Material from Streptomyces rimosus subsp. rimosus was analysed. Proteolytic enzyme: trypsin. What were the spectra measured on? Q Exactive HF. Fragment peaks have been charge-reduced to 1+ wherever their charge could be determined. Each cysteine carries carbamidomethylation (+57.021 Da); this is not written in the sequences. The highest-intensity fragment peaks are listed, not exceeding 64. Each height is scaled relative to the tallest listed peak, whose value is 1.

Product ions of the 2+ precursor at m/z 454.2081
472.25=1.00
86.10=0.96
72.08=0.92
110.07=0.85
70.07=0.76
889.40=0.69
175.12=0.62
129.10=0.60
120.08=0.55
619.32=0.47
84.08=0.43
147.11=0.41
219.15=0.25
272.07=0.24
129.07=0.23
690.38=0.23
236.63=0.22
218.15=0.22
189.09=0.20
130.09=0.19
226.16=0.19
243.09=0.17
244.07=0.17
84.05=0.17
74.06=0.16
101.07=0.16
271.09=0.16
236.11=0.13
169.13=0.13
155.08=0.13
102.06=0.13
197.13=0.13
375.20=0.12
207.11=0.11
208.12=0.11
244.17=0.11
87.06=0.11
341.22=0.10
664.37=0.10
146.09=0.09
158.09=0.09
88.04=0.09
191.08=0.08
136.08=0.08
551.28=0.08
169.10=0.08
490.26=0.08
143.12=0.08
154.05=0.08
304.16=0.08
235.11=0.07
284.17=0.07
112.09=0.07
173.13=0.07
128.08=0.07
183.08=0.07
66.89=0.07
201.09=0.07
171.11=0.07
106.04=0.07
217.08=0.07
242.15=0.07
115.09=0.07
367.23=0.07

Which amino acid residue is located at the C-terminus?
The residue is arginine (R).

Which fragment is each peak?
472.25 (y4); 70.07 (imm. P); 175.12 (y1); 120.08 (imm. F); 619.32 (y5); 272.07 (b2-17); 236.63 (y4^2); 84.05 (imm. E-18); 101.07 (a1); 271.09 (b2-18); 102.06 (imm. E); 375.20 (y3); 158.09 (y1-17); 304.16 (y2); 112.09 (imm. R-17)

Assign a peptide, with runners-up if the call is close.
QCFPAER
How sure: confident, 99%
Other possibilities: none found

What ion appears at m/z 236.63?
m/z 236.63 is assigned as y4^2, that is, the last 4 residues (PAER), charge 2+.

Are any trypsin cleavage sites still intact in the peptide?
None.

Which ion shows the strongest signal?
At m/z 472.25: y4, corresponding to the last 4 residues (PAER), charge 1+.

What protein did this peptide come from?
Acetyltransferase (GNAT) family protein (SRIMR7_06550, A0ABY3YWB4), residues 194 to 200.